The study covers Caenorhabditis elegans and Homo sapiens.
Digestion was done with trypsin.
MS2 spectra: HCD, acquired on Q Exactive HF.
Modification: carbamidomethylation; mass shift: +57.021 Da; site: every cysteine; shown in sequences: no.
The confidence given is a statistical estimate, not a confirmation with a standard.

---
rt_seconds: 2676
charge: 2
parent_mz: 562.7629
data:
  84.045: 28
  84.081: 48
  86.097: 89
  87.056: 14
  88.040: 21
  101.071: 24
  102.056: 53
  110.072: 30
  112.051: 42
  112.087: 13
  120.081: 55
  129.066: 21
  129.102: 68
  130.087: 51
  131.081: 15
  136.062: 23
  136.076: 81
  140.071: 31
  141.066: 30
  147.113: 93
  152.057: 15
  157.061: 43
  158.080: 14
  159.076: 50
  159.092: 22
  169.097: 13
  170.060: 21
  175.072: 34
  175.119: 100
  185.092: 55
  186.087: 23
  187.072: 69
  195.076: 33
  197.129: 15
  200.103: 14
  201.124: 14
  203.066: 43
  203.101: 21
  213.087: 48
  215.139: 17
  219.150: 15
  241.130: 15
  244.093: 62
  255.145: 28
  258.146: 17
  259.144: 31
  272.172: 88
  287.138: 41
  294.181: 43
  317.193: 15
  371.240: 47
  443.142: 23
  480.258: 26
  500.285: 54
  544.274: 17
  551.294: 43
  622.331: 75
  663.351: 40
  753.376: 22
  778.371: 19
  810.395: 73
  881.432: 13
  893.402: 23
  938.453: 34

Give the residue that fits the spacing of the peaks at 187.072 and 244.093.
The residue matching the gap of 57.021 is glycine (G), residue mass 57.021.

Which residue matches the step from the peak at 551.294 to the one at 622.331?
Gap of 71.037 observed, consistent with residue mass 71.037 for alanine (A).

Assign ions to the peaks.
{"E-H2O immonium": 84.045, "E immonium": 102.056, "R-NH3 immonium": 112.087, "Y immonium": 136.076, "a_2": 159.076, "y_1": 175.119, "internal GAG": 186.087, "b_2": 187.072, "b_3": 244.093, "y_3": 317.193, "y_4": 480.258, "y_5": 551.294, "y_6": 622.331, "y_7": 753.376, "y_8": 810.395, "y_9": 881.432, "y_10": 938.453}

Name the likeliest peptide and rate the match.
1) GEGAGMAAYAAR [firm]
Looks chimeric with: ETDDYEVPR, charge 2, m/z 562.25; its peaks: y_2 272.172, y_3 371.240, y_4 500.285, y_5 663.351, y_6 778.371, y_7 893.402